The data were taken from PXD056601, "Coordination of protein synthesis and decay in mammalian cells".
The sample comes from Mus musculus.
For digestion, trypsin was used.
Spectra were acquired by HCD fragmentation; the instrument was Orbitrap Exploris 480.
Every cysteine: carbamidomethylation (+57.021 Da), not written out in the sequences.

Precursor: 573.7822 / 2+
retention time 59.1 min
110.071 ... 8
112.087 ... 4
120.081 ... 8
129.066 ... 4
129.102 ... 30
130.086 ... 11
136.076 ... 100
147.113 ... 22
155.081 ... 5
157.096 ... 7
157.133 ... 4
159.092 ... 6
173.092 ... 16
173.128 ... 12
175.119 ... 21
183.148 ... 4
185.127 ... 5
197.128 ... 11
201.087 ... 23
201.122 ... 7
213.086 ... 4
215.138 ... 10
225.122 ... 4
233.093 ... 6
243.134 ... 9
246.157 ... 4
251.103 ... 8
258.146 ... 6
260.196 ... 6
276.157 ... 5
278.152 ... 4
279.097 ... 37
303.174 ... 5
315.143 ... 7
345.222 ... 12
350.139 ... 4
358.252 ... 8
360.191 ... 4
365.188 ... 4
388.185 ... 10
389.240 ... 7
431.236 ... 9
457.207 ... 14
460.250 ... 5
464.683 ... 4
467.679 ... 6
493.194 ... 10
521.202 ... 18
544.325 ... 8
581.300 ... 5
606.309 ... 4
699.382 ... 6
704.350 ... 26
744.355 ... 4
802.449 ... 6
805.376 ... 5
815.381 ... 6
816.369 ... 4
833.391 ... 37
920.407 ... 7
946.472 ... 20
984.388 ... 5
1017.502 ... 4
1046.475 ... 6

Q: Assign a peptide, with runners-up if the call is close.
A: AEIECLQQR (confidence 99%)

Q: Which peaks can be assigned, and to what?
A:
ion	m/z
y1	175.119
y2	303.174
y3	431.236
y4	544.325
y5	704.350
y6	833.391
y7	946.472
b2	201.087
y6-H2O	815.381
y6-NH3	816.369
a2	173.092
R-NH3 immonium	112.087